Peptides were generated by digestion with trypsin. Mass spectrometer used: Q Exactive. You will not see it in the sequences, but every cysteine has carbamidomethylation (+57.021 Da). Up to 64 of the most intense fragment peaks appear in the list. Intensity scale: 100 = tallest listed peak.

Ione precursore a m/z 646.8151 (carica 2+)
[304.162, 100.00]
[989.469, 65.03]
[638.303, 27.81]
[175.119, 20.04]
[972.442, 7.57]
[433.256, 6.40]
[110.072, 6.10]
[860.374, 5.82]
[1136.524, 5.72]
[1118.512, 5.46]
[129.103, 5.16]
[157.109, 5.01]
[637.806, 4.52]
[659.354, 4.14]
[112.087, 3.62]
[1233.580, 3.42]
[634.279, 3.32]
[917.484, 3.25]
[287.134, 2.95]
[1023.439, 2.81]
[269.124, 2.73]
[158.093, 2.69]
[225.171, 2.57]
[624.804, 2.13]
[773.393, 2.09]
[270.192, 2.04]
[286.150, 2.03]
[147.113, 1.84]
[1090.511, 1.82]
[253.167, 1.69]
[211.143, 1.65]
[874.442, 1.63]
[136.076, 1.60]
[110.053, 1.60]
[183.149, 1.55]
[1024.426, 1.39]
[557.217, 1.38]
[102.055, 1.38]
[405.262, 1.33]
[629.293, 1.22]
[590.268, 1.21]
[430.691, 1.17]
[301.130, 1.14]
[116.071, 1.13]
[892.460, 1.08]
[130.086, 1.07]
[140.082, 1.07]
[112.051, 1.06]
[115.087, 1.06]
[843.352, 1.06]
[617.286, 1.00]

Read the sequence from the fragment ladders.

Converting the precursor at m/z 646.8151 (2+) to neutral mass gives 1291.616 Da.

We read the y series from the C-terminus, starting from water plus a proton (19.018):
y1 175.119: +156.101 = R
y2 304.162: +129.043 = E
y(n) 634.279: +330.117 = residues not identified by this step
y(n) 860.374: +226.095 = a mass that would fit E + P
y(n) 1023.439: +163.065 = Y
y(n) 1136.524: +113.085 = L/I
The gap from the last y ion to the whole peptide (MH+) is 156.10, which corresponds to R

b series, read from the N-terminus, starting from a proton (1.007):
b2 270.192: +269.185 = a mass that would fit L/I + R
b3 433.256: +163.064 = Y
b5 659.354: +226.098 = a mass that would fit E + P
b6 773.393: +114.039 = N
b7 874.442: +101.049 = T
b8 989.469: +115.027 = D
b9 1118.512: +129.043 = E
Step from the final b ion to the whole peptide (MH+ - H2O): 156.10 = R

Reading, N- to C-terminus: RLY[226.098 Da]NTDER (unresolved stretches are given as masses). Mass does not tell L from I, so L stands for either.

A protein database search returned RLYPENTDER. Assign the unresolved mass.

PE accounts for the 226.098 gap (calc. 226.095).
The whole peptide comes to 1291.616 Da, against 1291.616 measured.

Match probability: 0.99
Annotation: 175.119 -> y1, 304.162 -> y2, 634.279 -> y5, 860.374 -> y7, 430.691 -> y7(2+), 1023.439 -> y8, 1136.524 -> y9, 270.192 -> b2, 433.256 -> b3, 659.354 -> b5, 773.393 -> b6, 874.442 -> b7, 989.469 -> b8, 1118.512 -> b9, 157.109 -> y1-18, 158.093 -> y1-17, 286.150 -> y2-18, 287.134 -> y2-17, 843.352 -> y7-17, 253.167 -> b2-17, 972.442 -> b8-17, 405.262 -> a3, 1090.511 -> a9, 637.806 -> precursor-18(2+), 638.303 -> precursor-17(2+), 557.217 -> PENTD internal, 102.055 -> immonium E, 112.087 -> immonium R-17, 136.076 -> immonium Y, 1024.426 -> y8 13C